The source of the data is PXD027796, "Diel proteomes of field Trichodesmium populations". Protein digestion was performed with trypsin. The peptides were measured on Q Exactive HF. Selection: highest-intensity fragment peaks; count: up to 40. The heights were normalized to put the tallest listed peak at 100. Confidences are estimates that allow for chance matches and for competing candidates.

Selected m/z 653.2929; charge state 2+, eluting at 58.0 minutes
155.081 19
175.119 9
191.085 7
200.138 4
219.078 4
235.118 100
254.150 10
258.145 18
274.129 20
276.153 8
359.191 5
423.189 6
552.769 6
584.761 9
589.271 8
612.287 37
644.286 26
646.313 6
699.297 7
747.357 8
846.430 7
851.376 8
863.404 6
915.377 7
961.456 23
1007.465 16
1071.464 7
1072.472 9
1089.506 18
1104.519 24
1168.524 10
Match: HPGVTDEFM(ox)EK - 0.99
PTMs: oxidation on M9
Precursor mass error: +0.4 ppm
Matched intensity: 70%
Bonds covered: 6 of 10
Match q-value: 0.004
Observed mass: 1304.571 Da
Peak annotations:
- 235.12: b2
- 644.29: p-H2O++
- 1104.52: y10-CH4SO
- 274.13: b3-H2O
- 155.08: int(PG)
- 258.15: y2-H2O
- 1007.47: y9-CH4SO
- 254.15: int(PGV)
- 1168.52: y10
- 584.76: y10++
- 1072.47: y9 iso1
- 851.38: y7-CH4SO
- 276.15: y2
- 589.27: b6-H2O
- 699.30: y5
- 1071.46: y9
- 915.38: y7
- 423.19: y3
- 359.19: y3-CH4SO